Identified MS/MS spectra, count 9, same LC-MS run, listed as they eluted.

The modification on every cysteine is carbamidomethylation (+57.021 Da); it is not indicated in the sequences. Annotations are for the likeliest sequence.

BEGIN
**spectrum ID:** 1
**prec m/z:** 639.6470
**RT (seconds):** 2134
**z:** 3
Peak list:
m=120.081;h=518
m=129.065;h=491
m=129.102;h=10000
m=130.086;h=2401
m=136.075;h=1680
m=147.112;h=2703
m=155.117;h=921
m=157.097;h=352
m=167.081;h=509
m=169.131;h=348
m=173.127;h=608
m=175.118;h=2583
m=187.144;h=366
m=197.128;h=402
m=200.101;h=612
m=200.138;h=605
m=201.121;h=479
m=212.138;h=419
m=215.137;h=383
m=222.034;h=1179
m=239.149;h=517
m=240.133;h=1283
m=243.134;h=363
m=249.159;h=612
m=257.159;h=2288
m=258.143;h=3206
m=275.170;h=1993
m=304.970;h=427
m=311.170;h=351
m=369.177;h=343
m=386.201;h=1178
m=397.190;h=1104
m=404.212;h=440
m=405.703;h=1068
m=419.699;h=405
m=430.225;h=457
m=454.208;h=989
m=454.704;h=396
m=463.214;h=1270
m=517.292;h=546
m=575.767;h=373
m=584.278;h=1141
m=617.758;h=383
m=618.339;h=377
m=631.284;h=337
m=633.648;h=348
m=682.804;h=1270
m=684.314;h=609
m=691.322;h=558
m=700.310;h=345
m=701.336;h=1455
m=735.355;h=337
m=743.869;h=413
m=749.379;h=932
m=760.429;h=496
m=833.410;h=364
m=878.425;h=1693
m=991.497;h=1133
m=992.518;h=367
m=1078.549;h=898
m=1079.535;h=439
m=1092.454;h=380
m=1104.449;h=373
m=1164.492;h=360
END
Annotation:
y1+ +K: 147.112
y2+ +Q: 275.170
y3+ +E: 404.212
y4+ +L: 517.292
y5+ +T: 618.339
y6+ +M: 749.379
y7+ +E: 878.425
y8+ +L: 991.497
y9+ +S: 1078.549
b2+ +KA: 200.138
b6+: 701.336
b7++ +H: 419.699
b8++ +S: 463.214
b10++ +LE: 584.278
b12++ +MT: 700.310
y1-H2O+: 129.102
y1-NH3+: 130.086
y2-H2O+: 257.159
y2-NH3+: 258.143
y3-H2O+: 386.201
b3-NH3+: 311.170
b6-NH3+: 684.314
b8-H2O++: 454.208
b8-NH3++: 454.704
b10-NH3++: 575.767
b12-H2O++: 691.322
precursor-NH3+++: 633.648
internal SL-CO: 173.127
internal TL-CO: 187.144
internal TL-H2O: 197.128
internal AQ: 200.101
internal SL: 201.121
internal TL: 215.137
internal LE: 243.134
Peptide call: KAQMQNHSLEMTLEQK selected as M+1
Probability: 99%
Elemental formula: C79H134N24O27S2
Calculated mass: 1914.9292 Da
From protein: Transforming acidic coiled-coil-containing protein 3 (Tacc3, Q9JJ11)

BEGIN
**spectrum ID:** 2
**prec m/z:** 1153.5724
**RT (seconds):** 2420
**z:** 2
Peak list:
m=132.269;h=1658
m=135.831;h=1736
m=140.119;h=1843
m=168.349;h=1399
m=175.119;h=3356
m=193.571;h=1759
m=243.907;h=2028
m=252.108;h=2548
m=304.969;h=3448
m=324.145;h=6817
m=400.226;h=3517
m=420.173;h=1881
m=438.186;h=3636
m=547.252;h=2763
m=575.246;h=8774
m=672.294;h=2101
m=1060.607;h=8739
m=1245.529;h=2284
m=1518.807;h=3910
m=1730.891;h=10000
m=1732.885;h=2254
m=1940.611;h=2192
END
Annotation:
y1+ +R: 175.119
y3+ +PQ: 400.226
y10+: 1060.607
y14+: 1518.807
y16+ +PD: 1730.891
b2+ +HW: 324.145
b3+ +N: 438.186
b4+ +H: 575.246
b5+ +P: 672.294
b10+: 1245.529
b3-H2O+: 420.173
a4+: 547.252
internal NH: 252.108
Peptide call: HWNHPDSEELPGPPIAKPQR selected as M+1
Probability: 90%
Elemental formula: C103H153N31O30
Calculated mass: 2304.1400 Da
From protein: Wings apart-like protein homolog (Wapl, Q65Z40)

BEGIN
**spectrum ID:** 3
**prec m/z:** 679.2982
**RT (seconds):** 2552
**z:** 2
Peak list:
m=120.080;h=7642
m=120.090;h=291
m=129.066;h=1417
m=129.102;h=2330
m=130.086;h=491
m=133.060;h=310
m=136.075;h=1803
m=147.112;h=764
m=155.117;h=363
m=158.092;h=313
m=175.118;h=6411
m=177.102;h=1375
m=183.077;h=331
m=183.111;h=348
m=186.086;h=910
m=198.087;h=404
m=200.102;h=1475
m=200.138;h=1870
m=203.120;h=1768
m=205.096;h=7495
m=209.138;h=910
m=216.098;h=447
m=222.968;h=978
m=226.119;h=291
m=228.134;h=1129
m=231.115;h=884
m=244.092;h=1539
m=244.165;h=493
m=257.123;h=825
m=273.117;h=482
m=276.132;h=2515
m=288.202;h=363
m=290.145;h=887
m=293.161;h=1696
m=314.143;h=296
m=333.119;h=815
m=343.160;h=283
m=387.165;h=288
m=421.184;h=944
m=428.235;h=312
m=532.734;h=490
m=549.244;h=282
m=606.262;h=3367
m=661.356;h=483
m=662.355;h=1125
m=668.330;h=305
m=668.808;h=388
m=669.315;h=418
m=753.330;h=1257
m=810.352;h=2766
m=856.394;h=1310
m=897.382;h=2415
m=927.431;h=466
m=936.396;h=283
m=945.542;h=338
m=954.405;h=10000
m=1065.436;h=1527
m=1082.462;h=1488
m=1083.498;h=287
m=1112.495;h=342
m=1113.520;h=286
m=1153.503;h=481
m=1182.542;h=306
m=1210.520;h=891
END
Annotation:
y1+ +R: 175.118
y2+ +D: 290.145
y3+ +M: 421.184
y4+ +Q: 549.244
y5+ +G: 606.262
y6+ +F: 753.330
y7+ +G: 810.352
y8+ +S: 897.382
y9+ +G: 954.405
y10+ +Q: 1082.462
y11+ +A: 1153.503
y12+ +G: 1210.520
b2+ +FG: 205.096
b3+ +A: 276.132
y1-NH3+: 158.092
y2-NH3+: 273.117
y9-H2O+: 936.396
y10-NH3+: 1065.436
y10-H2O++: 532.734
b4-NH3+: 387.165
a2+: 177.102
internal GA: 129.066
internal QG: 186.086
internal AQ: 200.102
internal GAQ: 257.123
internal GAQG: 314.143
imm F: 120.080
Peptide call: FGAQGSGFGQMDR
Probability: 99%
Elemental formula: C57H84N18O19S
Calculated mass: 1356.5881 Da
From protein: E3 ubiquitin-protein ligase TRIM71 (Trim71, Q1PSW8)

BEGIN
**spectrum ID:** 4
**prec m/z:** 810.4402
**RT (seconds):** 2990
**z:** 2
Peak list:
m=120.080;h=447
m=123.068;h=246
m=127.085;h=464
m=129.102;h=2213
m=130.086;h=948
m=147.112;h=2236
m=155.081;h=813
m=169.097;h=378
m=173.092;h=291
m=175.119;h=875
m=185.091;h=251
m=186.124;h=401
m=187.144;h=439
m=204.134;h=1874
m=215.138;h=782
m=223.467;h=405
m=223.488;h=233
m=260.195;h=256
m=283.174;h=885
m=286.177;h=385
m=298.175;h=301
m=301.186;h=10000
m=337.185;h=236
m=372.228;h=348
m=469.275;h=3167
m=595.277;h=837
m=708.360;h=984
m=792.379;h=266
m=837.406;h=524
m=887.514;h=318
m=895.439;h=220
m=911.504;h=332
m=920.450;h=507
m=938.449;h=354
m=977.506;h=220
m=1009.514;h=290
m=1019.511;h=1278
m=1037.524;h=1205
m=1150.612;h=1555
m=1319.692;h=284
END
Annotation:
y1+ +K: 147.112
y2+ +G: 204.134
y3+ +P: 301.186
y4+ +A: 372.228
y5+ +P: 469.275
y9+: 911.504
b5+: 595.277
b6+ +L: 708.360
b7+ +E: 837.406
b8+ +T: 938.449
b9+ +V: 1037.524
b10+ +I: 1150.612
y1-H2O+: 129.102
y1-NH3+: 130.086
y2-H2O+: 186.124
y3-H2O+: 283.174
b8-H2O+: 920.450
b9-H2O+: 1019.511
internal PG-CO: 127.085
internal PG: 155.081
internal PA: 169.097
Peptide call: LDQTHLETVIPAPGK selected as M+1
Probability: 99%
Elemental formula: C72H119N19O23
Calculated mass: 1617.8726 Da
From protein: DNA/RNA-binding protein KIN17 (Kin, Q8K339)

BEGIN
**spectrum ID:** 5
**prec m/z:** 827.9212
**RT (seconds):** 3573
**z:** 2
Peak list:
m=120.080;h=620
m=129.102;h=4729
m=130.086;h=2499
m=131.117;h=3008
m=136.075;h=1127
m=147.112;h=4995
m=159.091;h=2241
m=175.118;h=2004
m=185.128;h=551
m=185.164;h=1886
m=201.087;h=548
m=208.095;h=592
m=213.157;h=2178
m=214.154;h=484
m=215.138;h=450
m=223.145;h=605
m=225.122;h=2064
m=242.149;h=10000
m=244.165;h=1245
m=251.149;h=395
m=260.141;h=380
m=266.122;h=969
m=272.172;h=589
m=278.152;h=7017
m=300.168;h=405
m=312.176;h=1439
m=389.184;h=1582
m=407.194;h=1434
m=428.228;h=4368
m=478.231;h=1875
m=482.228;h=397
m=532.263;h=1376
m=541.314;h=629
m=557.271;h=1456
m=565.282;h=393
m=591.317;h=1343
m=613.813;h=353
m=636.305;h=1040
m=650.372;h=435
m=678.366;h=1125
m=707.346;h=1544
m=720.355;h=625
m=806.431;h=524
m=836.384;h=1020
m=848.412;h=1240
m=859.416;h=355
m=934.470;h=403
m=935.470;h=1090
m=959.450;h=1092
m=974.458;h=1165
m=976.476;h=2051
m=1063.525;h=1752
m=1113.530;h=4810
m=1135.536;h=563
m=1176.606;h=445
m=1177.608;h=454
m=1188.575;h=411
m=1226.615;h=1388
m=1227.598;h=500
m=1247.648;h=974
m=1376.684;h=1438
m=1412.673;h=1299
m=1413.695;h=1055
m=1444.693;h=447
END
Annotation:
y1+ +K: 147.112
y2+ +M: 278.152
y3+ +E: 407.194
y4+ +A: 478.231
y5+ +L: 591.317
y6+ +E: 720.355
y7+ +Q: 848.412
y8+ +Q: 976.476
y9+ +H: 1113.530
y9++: 557.271
y10+ +L: 1226.615
y10++: 613.813
y11+ +W: 1412.673
b2+ +LQ: 242.149
b3+ +W: 428.228
b4+ +L: 541.314
b5+ +H: 678.366
b6+ +Q: 806.431
b8+ +QE: 1063.525
b8++: 532.263
b9+ +L: 1176.606
b10+ +A: 1247.648
b11+ +E: 1376.684
y1-H2O+: 129.102
y1-NH3+: 130.086
y2-H2O+: 260.141
y3-H2O+: 389.184
y8-NH3+: 959.450
b2-NH3+: 225.122
a2+: 214.154
a5+: 650.372
internal LA: 185.128
internal AE: 201.087
internal LH: 251.149
internal HQ: 266.122
internal WL-CO: 272.172
internal WL: 300.168
internal QWLH: 565.282
imm W: 159.091
b9+ 13C: 1177.608
Peptide call: LQWLHQQELAEMK selected as M+1
Probability: 99%
Elemental formula: C74H116N20O21S
Calculated mass: 1652.8345 Da
From protein: Protein kinase C binding protein 1 (Zmynd8, Q80Y82)

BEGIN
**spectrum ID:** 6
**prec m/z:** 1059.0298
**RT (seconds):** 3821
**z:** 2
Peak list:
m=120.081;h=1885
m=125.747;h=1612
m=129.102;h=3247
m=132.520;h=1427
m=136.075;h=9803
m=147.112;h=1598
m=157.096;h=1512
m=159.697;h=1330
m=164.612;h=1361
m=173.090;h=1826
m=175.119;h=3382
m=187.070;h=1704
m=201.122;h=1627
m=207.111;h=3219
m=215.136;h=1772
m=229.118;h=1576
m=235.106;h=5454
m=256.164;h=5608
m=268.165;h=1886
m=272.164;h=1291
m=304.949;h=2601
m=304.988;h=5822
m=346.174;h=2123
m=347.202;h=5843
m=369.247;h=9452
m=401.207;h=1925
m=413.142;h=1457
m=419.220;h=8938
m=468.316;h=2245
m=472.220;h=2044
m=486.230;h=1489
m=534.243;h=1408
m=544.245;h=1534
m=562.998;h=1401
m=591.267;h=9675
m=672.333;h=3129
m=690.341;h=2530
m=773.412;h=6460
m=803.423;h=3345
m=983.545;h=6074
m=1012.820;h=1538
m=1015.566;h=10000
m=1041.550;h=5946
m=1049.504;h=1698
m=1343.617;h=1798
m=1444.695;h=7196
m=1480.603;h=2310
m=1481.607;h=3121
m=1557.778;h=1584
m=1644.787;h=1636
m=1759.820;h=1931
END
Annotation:
y1+ +R: 175.119
y3+ +TA: 347.202
y7+: 773.412
y9+ +PI: 983.545
y14+: 1444.695
y15+ +I: 1557.778
y16+ +S: 1644.787
y17+ +D: 1759.820
b4+: 472.220
b6+ +SI: 672.333
b13+: 1343.617
precursor-H2O++: 1049.504
Peptide call: KPMDSIGGESMPIPTIDTAR selected as M+1
Probability: 90%
Elemental formula: C89H150N24O31S2
Calculated mass: 2115.0340 Da
From protein: Poly(A) polymerase gamma (Papolg, Q6PCL9)

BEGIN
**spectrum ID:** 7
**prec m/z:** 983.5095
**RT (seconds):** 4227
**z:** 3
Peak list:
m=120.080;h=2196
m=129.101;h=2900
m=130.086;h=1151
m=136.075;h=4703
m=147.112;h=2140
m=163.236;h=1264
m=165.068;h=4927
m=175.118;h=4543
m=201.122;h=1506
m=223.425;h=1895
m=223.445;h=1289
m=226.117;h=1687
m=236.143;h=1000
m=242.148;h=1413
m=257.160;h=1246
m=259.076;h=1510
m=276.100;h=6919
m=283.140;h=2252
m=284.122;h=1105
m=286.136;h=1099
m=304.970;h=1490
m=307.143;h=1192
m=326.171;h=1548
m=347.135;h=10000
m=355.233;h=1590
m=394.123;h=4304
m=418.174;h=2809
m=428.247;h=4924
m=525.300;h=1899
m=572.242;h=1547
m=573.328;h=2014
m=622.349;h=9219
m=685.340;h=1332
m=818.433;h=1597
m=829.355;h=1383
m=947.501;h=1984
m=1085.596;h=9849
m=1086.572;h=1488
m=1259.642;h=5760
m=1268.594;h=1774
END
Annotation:
y1+ +K: 147.112
y4+ +PPS: 428.247
y5+ +P: 525.300
y6+ +P: 622.349
y9+ +PDL: 947.501
b2+ +M[+15.9949]Q: 276.100
b3+ +A: 347.135
b4+ +A: 418.174
y1-H2O+: 129.101
y1-NH3+: 130.086
b2-NH3+: 259.076
b3-CH4SO+: 283.140
b6-H2O+: 572.242
internal VAN[+0.9840]: 286.136
internal PDL: 326.171
Peptide call: M[+15.9949]QAAATLTEVAN[+0.9840]GIESLGVKPDLPPPPSK
Probability: 90%
Elemental formula: C129H214N32O44S
Calculated mass: 2947.5212 Da
From protein: Host cell factor 1 (Hcfc1, Q61191)

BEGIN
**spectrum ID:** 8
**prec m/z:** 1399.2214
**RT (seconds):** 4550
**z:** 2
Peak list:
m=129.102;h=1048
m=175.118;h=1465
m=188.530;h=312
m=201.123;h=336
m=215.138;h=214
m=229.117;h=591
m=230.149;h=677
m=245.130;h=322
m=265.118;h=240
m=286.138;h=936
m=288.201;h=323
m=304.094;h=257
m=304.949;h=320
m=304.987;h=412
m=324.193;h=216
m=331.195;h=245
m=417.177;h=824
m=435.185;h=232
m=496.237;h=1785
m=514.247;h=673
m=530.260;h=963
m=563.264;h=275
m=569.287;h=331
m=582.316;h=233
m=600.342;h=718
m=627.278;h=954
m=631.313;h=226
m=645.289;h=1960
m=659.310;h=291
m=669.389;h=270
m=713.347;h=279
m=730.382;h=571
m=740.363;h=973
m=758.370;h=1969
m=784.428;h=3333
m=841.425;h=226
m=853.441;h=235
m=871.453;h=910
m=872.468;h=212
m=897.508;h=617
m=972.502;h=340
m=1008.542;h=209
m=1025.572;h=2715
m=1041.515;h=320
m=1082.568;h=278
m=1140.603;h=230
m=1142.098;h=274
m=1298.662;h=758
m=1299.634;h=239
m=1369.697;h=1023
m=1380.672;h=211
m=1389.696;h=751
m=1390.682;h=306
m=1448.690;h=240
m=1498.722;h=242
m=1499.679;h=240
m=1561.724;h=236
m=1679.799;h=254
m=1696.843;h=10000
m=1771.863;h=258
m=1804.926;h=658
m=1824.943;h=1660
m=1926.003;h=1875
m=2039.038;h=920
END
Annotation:
y1+ +R: 175.118
y2+ +L: 288.201
y5+ +PSQ: 600.342
y7+ +PS: 784.428
y8+ +L: 897.508
y9+ +Q: 1025.572
y10+ +D: 1140.603
y12+ +SA: 1298.662
y13+ +A: 1369.697
y16+ +PTE: 1696.843
y17+ +K: 1824.943
y21++: 1142.098
b2+ +EV: 229.117
b5+ +LGD: 514.247
b6+ +M: 645.289
b7+ +L: 758.370
b8+ +L: 871.453
b9+ +T: 972.502
b17+: 1771.863
y9-NH3+: 1008.542
y16-NH3+: 1679.799
b3-H2O+: 324.193
b5-H2O+: 496.237
b6-H2O+: 627.278
b7-H2O+: 740.363
b8-H2O+: 853.441
a2+: 201.123
internal LT: 215.138
internal TK: 230.149
internal ML: 245.130
internal LGD: 286.138
internal GDM: 304.094
internal LGDM: 417.177
Peptide call: EVLGDMLLTKPTEASADQLPSPSQLR selected as M+1
Probability: 99%
Elemental formula: C120H202N32O42S
Calculated mass: 2795.4375 Da
From protein: 1-phosphatidylinositol 4,5-bisphosphate phosphodiesterase gamma-2 (Plcg2, Q8CIH5)

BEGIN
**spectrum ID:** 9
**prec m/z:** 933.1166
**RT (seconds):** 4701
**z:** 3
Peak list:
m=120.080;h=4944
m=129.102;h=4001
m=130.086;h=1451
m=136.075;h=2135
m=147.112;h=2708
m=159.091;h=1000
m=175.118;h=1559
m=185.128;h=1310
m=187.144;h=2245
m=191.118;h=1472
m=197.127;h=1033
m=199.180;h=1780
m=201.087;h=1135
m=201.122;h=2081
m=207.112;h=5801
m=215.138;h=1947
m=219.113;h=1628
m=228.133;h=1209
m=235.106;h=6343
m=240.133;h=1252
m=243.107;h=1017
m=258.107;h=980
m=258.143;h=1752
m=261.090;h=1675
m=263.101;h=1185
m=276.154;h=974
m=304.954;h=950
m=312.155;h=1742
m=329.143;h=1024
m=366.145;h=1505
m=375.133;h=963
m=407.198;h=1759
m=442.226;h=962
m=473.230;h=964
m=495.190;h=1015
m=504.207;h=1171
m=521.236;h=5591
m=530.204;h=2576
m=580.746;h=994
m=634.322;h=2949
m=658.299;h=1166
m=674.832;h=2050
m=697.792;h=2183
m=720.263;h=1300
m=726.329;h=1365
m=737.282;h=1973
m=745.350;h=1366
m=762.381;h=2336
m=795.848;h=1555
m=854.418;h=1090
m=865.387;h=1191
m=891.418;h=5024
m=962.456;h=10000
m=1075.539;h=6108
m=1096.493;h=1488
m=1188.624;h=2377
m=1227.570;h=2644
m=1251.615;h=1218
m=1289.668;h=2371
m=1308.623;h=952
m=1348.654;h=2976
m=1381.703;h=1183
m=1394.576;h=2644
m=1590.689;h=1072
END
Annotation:
y1+ +K: 147.112
y2+ +E: 276.154
y3+ +M: 407.198
y4+ +N: 521.236
y5+ +L: 634.322
y6+ +Q: 762.381
y7+ +E: 891.418
y9+ +IA: 1075.539
y10+ +L: 1188.624
y11+ +T: 1289.668
b2+ +SF: 235.106
b3+ +M: 366.145
b4+ +E: 495.190
b6+ +NQ: 737.282
b7+ +K: 865.387
b12+: 1394.576
b12++: 697.792
y1-H2O+: 129.102
y1-NH3+: 130.086
y2-H2O+: 258.143
y4-NH3+: 504.207
y6-NH3+: 745.350
b6-NH3+: 720.263
b14-H2O+: 1590.689
b14-H2O++: 795.848
a2+: 207.112
internal IA: 185.128
internal IT-CO: 187.144
internal IT-H2O: 197.127
internal AE: 201.087
internal IT: 215.138
internal LN: 228.133
internal NQ: 243.107
internal EQ: 258.107
internal ME: 261.090
internal AEQ: 329.143
internal MEN: 375.133
internal IAEQ: 442.226
internal PTSED: 530.204
imm F: 120.080
Peptide call: SFMENQKPTSEDITLIAEQLNMEK selected as M+1
Probability: 99%
Elemental formula: C119H194N30O43S2
Calculated mass: 2795.3357 Da
From protein: POU domain, class 2, transcription factor 1 (Pou2f1, P25425)

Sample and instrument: Derived from Mus musculus. Sample conditions: material: male germ cells; fraction: fraction 2. Proteolysis was carried out with trypsin. The instrument in this experiment was Q Exactive HF; ions were fragmented by HCD.